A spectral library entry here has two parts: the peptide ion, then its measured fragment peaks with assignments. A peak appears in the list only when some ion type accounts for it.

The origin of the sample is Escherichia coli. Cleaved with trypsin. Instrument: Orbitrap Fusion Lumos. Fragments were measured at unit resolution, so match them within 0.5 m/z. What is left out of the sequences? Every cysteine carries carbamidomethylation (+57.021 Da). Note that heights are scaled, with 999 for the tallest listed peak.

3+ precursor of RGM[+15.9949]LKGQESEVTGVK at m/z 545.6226
147.03 : 317 [y1]
303.14 : 183 [y3]
361.16 : 121 [b3]
404.24 : 196 [y4]
446.19 : 999 [a4]
474.19 : 280 [b4]
503.27 : 221 [y5]
567.24 : 151 [b10 2+]
719.30 : 174 [y7]
848.34 : 235 [y8]
916.33 : 116 [b8]
How sure: secure